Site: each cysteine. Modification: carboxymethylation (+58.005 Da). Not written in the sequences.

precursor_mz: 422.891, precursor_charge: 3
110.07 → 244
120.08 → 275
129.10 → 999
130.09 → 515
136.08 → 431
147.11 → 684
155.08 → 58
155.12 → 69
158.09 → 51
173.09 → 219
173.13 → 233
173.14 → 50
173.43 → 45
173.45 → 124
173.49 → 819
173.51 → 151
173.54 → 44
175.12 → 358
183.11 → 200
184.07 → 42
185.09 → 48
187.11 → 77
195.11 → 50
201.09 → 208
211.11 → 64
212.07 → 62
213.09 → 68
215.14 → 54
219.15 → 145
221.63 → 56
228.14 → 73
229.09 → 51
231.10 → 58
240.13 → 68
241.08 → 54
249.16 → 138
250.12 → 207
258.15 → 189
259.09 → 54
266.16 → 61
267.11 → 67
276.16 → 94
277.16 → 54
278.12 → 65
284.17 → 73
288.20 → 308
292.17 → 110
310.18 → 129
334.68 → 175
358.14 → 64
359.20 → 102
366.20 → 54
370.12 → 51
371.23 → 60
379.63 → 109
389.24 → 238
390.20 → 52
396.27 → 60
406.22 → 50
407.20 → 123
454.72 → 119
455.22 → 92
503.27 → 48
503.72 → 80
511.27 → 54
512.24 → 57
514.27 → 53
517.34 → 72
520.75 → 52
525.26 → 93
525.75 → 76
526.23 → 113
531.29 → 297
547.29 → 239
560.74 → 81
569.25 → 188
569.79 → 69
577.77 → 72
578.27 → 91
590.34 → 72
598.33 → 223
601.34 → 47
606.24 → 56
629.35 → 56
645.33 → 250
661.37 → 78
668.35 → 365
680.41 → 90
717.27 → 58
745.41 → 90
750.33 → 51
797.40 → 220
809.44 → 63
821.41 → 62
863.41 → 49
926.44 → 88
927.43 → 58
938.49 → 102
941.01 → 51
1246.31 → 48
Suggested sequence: KAEEEYKLEK
Posterior probability: 0.99
PTMs: none
Calculated mass: 1265.6503 Da
Bonds covered: 8 of 9
Species: Homo sapiens
Precursor neutral mass: 1265.651 Da
Order taken from the database: A2-E3
Assignments: 129.10 y1-H2O, 147.11 y1, 130.09 y1-NH3, 136.08 Imm-Y, 389.24 y3, 183.11 b2-NH3, 258.15 y2-H2O, 569.25 b5-H2O, 938.49 y7, 276.16 y2, 525.26 y8-H2O++, 680.41 y5, 525.75 y8-NH3++, 517.34 y4, 569.79 y9++, 809.44 y6, 371.23 y3-H2O, 750.33 b6

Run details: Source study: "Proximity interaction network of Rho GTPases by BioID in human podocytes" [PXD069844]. The sample under study is from Homo sapiens. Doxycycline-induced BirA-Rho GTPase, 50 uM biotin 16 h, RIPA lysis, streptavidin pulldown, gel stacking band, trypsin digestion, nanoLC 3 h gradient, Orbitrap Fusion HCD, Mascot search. Recorded for this sample: material: immortalized podocytes, streptavidin pulldown; treatment: BioID bait Rac1; genotype: nucleotide-free mutant. Digestion of the proteins employed trypsin. Instrument of acquisition: Orbitrap Fusion.